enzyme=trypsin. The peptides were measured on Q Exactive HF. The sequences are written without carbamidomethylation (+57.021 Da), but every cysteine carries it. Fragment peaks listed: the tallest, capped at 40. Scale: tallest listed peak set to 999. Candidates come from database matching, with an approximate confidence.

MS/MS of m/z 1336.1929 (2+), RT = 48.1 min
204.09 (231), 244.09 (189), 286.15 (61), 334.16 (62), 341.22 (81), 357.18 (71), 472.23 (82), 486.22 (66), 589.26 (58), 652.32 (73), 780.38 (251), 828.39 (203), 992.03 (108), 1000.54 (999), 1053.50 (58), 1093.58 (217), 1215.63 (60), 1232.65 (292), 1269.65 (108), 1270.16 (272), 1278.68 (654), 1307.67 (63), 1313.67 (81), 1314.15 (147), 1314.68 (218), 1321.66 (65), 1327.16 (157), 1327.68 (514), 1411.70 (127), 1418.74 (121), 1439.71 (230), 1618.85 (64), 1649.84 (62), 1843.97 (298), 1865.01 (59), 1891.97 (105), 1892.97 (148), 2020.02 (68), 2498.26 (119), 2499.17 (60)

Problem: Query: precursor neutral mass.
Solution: 2670.371 Da, obtained as 2 × (m/z − 1.00728).

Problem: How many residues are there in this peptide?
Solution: Peptide length = 22 residues.

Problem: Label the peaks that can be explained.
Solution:
- 1000.54: y16(2+)
- 1278.68: y21(2+)
- 1327.68: prec-NH3(2+)
- 1843.97: y15
- 1232.65: y9
- 1270.16: y21-NH3(2+)
- 780.38: y5
- 1439.71: b13
- 1314.68: y10-NH3
- 1093.58: y18(2+)
- 828.39: b7
- 244.09: b2
- 1327.16: prec-H2O(2+)
- 1892.97: b17+i
- 1418.74: y11
- 992.03: y16-NH3(2+)
- 1269.65: y21-H2O(2+)
- 1891.97: b17
- 472.23: y3-NH3
- 652.32: y4
- 357.18: b3
- 2020.02: b18
- 486.22: b4
- 1618.85: y13
- 1649.84: b15
- 286.15: y2-NH3
- 1215.63: y9-NH3
- 1053.50: b9

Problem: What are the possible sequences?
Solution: DQIEADRPQTVSVPLLEQYWQR
Certainty: 99%

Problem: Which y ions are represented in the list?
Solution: y4, y5, y9, y11, y13, y15, y16, y18 and y21.

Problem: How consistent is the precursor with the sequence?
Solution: Calculated m/z: 1336.1774; error: +11.6 ppm.

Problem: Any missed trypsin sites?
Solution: Zero.

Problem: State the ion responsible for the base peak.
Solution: Ion: y16(2+). m/z: 1000.54. Corresponds to the last 16 residues (RPQTVSVPLLEQYWQR), charge 2+.